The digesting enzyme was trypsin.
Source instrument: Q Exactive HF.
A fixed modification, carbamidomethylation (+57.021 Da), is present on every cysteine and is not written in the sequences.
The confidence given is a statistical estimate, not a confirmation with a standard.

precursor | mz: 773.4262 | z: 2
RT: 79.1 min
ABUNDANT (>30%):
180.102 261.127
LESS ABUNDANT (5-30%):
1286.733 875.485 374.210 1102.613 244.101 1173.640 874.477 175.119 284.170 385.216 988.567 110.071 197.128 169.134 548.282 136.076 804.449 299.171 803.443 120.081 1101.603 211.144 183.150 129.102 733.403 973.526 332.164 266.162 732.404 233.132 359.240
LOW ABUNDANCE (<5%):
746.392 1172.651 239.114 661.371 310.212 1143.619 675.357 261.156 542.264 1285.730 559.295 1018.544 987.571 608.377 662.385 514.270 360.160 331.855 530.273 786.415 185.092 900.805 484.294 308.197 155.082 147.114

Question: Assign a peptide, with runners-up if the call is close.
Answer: LM[+15.9949]LANLAAALYTHK
How sure: 99%
Alternative assignments: n/a

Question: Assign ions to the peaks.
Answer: 110.071: imm(H), 129.102: y1-H2O, 136.076: imm(Y), 147.114: y1, 197.128: b2-CH4SO, 233.132: a2, 261.127: b2, 266.162: y2-H2O, 284.170: y2, 299.171: int(LAN), 310.212: b3-CH4SO, 332.164: int(M[+15.9949]LA), 374.210: b3, 385.216: y3, 530.273: y4-H2O, 542.264: b5-NH3, 548.282: y4, 559.295: b5, 608.377: b6-CH4SO, 661.371: y5, 732.404: y6, 786.415: y7-NH3, 803.443: y7, 874.477: y8, 987.571: y9, 1101.603: y10, 1143.619: b11-H2O, 1172.651: y11, 1285.730: y12